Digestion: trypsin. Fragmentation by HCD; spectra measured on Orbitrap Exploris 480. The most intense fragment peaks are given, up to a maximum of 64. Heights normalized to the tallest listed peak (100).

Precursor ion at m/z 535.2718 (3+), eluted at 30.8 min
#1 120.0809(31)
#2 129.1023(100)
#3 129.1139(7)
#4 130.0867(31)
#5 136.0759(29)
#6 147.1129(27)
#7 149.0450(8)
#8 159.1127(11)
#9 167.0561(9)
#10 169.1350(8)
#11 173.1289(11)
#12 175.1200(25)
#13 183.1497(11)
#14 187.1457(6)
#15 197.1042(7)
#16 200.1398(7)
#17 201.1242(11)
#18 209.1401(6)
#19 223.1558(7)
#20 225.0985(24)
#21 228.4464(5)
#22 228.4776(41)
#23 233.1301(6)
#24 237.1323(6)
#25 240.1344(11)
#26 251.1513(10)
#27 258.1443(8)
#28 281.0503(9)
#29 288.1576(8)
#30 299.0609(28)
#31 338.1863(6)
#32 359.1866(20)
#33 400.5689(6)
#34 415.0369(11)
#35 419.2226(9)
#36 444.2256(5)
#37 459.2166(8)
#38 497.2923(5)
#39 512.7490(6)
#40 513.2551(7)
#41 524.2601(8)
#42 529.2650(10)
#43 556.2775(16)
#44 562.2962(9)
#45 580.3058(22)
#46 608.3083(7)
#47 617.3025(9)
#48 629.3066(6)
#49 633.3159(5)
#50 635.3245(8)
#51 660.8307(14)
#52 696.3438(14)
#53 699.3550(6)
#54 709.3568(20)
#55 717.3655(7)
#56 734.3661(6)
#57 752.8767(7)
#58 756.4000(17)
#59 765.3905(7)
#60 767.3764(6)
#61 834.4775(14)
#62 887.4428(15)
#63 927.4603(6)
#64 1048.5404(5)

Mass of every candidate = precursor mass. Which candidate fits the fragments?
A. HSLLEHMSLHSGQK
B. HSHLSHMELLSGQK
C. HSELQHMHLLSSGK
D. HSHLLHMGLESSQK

Best fit: A

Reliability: confident
Ions assigned: 129.1023 = y1-H2O; 130.0867 = y1-NH3; 147.1129 = y1; 225.0985 = b2; 580.3058 = b5; 359.1866 = b6++; 756.4000 = y7; 556.2775 = y5; 887.4428 = y8; 529.2650 = precursor-H2O+++; 562.2962 = b5-H2O; 419.2226 = y4; 459.2166 = b8-H2O++; 258.1443 = y2-NH3; 717.3655 = b6; 513.2551 = y9++ 13C; 197.1042 = a2; 338.1863 = b3; 699.3550 = b6-H2O; 512.7490 = y9++; 444.2256 = y8++; 1048.5404 = b9